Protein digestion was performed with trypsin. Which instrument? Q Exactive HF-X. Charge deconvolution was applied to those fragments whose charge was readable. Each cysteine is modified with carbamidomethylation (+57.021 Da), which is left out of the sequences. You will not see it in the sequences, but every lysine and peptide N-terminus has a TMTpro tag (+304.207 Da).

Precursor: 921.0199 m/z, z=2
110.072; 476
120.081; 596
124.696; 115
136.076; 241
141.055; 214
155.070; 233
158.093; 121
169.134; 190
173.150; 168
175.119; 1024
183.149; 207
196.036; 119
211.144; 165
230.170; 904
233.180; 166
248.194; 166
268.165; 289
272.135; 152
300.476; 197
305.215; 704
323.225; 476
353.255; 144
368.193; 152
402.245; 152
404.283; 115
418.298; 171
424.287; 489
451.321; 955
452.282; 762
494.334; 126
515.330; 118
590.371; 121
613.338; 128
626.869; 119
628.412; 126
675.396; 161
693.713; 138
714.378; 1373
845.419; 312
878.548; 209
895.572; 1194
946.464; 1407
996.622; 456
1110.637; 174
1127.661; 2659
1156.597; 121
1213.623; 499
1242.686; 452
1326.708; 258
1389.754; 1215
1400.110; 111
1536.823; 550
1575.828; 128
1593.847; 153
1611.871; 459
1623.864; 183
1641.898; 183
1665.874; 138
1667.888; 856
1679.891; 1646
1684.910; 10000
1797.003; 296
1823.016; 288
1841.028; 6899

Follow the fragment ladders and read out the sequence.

Charge 2+ and m/z 921.0199 put the neutral mass of the precursor at 1840.025 Da.

y ladder, starting at 19.018 for water plus a proton, read from the C-terminus:
y1 175.119: +156.101 = R
y3 402.245: +227.126 = tentatively A + R, or L/I + N, or Q + V, order unknown
y4 515.330: +113.085 = L/I
y5 628.412: +113.082 = L/I
y 895.572: +267.160 = a gap of unknown composition
y 996.622: +101.050 = T
y 1127.661: +131.039 = M
y 1242.686: +115.025 = D
y 1389.754: +147.068 = F
From the last y ion up to MH+: 451.28 = F with the terminal +304.21

Start at 1.007 (a proton) and follow the b series from the N-terminus:
b1 452.282: +451.275 = F with the terminal +304.21
b3 714.378: +262.096 = tentatively D + F, or M + M, order unknown
b4 845.419: +131.041 = M
b5 946.464: +101.045 = T
b7 1156.597: +210.133 = tentatively L/I + P, order unknown
b8 1213.623: +57.026 = G
b9 1326.708: +113.085 = L/I

Putting the steps together: FFDMT{210.133}GLL{227.126}R. This is not a full sequence. Mass does not tell L from I, so L stands for either.

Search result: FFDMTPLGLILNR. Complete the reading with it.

210.133 = PL (calculated 210.137)
227.126 = LN (calculated 227.127)
The whole peptide comes to 1840.024 Da, against 1840.025 measured.

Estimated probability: 0.99
Peaks accounted for: parent = 1841.028; y10 = 1127.661; b5 = 946.464; b3 = 714.378; y12 = 1389.754; y8 = 895.572; y1 = 175.119; b1 = 452.282; intact tag = 305.215; F immonium = 120.081; b8 = 1213.623; a1 = 424.287; y9 = 996.622; y11 = 1242.686; b4 = 845.419; internal-PLG = 268.165; b9 = 1326.708; y8-17 = 878.548; y10-17 = 1110.637; y2-17 = 272.135; y3 = 402.245; y11-17(2+) = 613.338; y5 = 628.412; internal-PLGLI = 494.334; b7 = 1156.597; y1-17 = 158.093; y4 = 515.330